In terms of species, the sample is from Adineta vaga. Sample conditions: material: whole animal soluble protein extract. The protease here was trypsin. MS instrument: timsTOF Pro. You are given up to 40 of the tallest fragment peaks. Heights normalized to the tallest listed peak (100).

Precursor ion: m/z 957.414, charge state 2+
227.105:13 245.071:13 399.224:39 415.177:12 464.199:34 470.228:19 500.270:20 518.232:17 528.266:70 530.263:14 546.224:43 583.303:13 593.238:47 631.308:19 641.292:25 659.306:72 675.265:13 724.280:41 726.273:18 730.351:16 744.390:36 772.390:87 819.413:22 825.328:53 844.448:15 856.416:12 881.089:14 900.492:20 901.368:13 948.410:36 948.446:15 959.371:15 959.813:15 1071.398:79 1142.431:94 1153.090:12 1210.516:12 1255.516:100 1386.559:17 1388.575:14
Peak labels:
- y4, 464.20
- y5, 593.24
- y6, 724.28
- y7, 825.33
- y9, 1071.40
- y10, 1142.43
- y11, 1255.52
- y12, 1386.56
- b4, 399.22
- b5, 528.27
- b6, 659.31
- b7, 772.39
- b6-18, 641.29
- a5, 500.27
- a6, 631.31
- a7, 744.39
- prec-18(2+), 948.41
Leading candidate: IGLDEMLADMTMEDSDK, probability 0.99
Modifications: none
Chemical formula: C77H128N18O32S3
Calculated monoisotopic mass: 1912.8104 Da
Share of listed intensity explained: 70%
Precursor neutral mass: 1912.813 Da
Residues the ladder does not order: I1-D4, D9-M10, D14-K17